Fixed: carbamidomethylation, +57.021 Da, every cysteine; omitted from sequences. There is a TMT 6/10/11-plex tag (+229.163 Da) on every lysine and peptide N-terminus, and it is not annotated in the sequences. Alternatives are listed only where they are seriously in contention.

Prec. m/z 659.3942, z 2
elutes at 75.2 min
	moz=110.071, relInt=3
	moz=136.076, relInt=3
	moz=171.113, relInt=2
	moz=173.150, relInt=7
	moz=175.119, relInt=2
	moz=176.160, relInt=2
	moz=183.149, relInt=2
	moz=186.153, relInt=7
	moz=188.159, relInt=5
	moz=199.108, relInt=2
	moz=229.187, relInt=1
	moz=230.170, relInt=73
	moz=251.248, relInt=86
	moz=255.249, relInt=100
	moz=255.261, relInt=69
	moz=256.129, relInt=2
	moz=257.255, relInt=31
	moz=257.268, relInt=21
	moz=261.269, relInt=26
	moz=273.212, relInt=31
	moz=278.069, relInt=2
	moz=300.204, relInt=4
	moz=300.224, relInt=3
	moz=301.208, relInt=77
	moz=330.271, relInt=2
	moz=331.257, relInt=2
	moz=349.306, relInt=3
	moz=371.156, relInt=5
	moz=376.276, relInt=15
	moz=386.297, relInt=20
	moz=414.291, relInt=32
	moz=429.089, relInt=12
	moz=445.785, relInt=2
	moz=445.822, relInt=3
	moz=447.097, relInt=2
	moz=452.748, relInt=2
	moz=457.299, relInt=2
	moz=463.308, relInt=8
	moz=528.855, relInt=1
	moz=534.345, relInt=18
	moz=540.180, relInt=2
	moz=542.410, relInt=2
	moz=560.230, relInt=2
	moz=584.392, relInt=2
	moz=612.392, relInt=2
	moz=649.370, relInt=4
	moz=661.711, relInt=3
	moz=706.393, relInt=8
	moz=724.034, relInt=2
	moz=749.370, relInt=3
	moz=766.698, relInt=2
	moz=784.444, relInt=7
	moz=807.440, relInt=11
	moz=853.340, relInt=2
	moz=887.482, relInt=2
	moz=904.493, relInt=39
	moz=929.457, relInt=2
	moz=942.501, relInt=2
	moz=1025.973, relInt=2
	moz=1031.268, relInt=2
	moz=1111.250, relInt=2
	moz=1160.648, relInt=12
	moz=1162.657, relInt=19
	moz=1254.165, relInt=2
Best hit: ALPTGDASK, probability 99%
Modified residues: only the fixed ones
Monoisotopic mass: 1316.7706 Da
Precursor error: +2.5 ppm
Backbone bonds with an ion: 8 of 8
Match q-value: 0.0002
Protein's organism: Cyprinodon variegatus
Residues whose order the peaks leave open: none
Peak assignments:
	moz=110.071, relInt=3, label=?
	moz=136.076, relInt=3, label=?
	moz=171.113, relInt=2, label=?
	moz=173.150, relInt=7, label=?
	moz=175.119, relInt=2, label=?
	moz=176.160, relInt=2, label=?
	moz=183.149, relInt=2, label=?
	moz=186.153, relInt=7, label=?
	moz=188.159, relInt=5, label=?
	moz=199.108, relInt=2, label=?
	moz=229.187, relInt=1, label=?
	moz=230.170, relInt=73, label=whole tag
	moz=251.248, relInt=86, label=?
	moz=255.249, relInt=100, label=?
	moz=255.261, relInt=69, label=?
	moz=256.129, relInt=2, label=PTG internal
	moz=257.255, relInt=31, label=?
	moz=257.268, relInt=21, label=?
	moz=261.269, relInt=26, label=?
	moz=273.212, relInt=31, label=a(1)
	moz=278.069, relInt=2, label=?
	moz=300.204, relInt=4, label=?
	moz=300.224, relInt=3, label=?
	moz=301.208, relInt=77, label=b(1)
	moz=330.271, relInt=2, label=?
	moz=331.257, relInt=2, label=?
	moz=349.306, relInt=3, label=?
	moz=371.156, relInt=5, label=PTGD internal
	moz=376.276, relInt=15, label=y(1)
	moz=386.297, relInt=20, label=a(2)
	moz=414.291, relInt=32, label=b(2)
	moz=429.089, relInt=12, label=?
	moz=445.785, relInt=2, label=?
	moz=445.822, relInt=3, label=?
	moz=447.097, relInt=2, label=?
	moz=452.748, relInt=2, label=y(7)++
	moz=457.299, relInt=2, label=?
	moz=463.308, relInt=8, label=y(2)
	moz=528.855, relInt=1, label=?
	moz=534.345, relInt=18, label=y(3)
	moz=540.180, relInt=2, label=?
	moz=542.410, relInt=2, label=?
	moz=560.230, relInt=2, label=?
	moz=584.392, relInt=2, label=?
	moz=612.392, relInt=2, label=b(4)
	moz=649.370, relInt=4, label=y(4)
	moz=661.711, relInt=3, label=?
	moz=706.393, relInt=8, label=y(5)
	moz=724.034, relInt=2, label=?
	moz=749.370, relInt=3, label=?
	moz=766.698, relInt=2, label=?
	moz=784.444, relInt=7, label=b(6)
	moz=807.440, relInt=11, label=y(6)
	moz=853.340, relInt=2, label=?
	moz=887.482, relInt=2, label=?
	moz=904.493, relInt=39, label=y(7)
	moz=929.457, relInt=2, label=?
	moz=942.501, relInt=2, label=b(8)
	moz=1025.973, relInt=2, label=?
	moz=1031.268, relInt=2, label=?
	moz=1111.250, relInt=2, label=?
	moz=1160.648, relInt=12, label=?
	moz=1162.657, relInt=19, label=?
	moz=1254.165, relInt=2, label=?

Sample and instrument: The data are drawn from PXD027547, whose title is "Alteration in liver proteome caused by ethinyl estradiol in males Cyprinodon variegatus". The sample was sourced from Cyprinodon variegatus. Recorded for this sample: run type: fraction series; material: liver; sex: male; TMT mix: 5 ethinyl estradiol 100 ng/L pools and 5 solvent control (DMSO) pools; time: 7 days exposure. For digestion, trypsin was used. The instrument was LTQ Orbitrap Elite.